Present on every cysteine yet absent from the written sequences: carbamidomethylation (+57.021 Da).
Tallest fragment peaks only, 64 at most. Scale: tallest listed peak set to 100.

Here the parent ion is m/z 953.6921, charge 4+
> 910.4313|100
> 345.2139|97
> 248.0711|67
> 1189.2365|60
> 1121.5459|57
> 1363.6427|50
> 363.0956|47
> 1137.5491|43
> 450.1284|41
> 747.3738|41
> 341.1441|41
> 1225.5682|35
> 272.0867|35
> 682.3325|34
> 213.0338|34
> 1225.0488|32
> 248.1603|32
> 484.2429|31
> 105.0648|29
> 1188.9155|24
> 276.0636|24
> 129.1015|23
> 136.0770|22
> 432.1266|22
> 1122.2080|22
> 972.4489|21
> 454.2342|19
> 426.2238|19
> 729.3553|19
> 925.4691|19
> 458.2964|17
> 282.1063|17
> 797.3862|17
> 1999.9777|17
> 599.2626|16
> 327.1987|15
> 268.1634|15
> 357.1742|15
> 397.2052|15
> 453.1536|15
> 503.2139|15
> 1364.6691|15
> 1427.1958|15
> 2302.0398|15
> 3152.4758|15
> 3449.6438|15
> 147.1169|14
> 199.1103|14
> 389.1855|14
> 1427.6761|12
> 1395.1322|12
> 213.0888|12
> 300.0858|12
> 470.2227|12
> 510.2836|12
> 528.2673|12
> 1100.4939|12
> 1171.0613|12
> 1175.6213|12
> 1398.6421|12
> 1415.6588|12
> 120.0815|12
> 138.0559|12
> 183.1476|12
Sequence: SCDSPLGELGDDKSGDASRPVSAFPENLYECLPTK - highly likely
Elemental formula: C161H251N43O60S2
Monoisotopic mass: 3810.7353 Da
Precursor mass error: +1.1 ppm
Explained intensity: 59%
Order not fixed by the main ion series: S1-C2, P5-L6, G7-G10, D11-A23, P25-E26, E30-C31, T34-K35
Fragment assignments: 120.0815: immonium F, 129.1015: y1-H2O, 136.0770: immonium Y, 248.0711: b2, 248.1603: y2, 268.1634: int(PLG), 276.0636: int(CD), 327.1987: y3-H2O, 341.1441: int(PEN), 345.2139: y3, 357.1742: int(ENL), 363.0956: b3, 397.2052: int(PLGE), 450.1284: b4, 458.2964: y4, 682.3325: y11^2, 729.3553: y6-H2O, 747.3738: y6, 910.4313: y7, 1121.5459: y31^3, 1137.5491: y9, 1188.9155: y33^3, 1225.0488: b24^2, 1363.6427: y11, 1395.1322: b27^2, 1398.6421: y25^2, 2302.0398: b23, 3152.4758: y29, 3449.6438: y32

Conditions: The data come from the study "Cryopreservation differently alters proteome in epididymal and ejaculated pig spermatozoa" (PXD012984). Sample species: Sus scrofa domesticus. Recorded for this sample: material: spermatozoa. The protease here was trypsin. Spectra were acquired on TripleTOF 5600.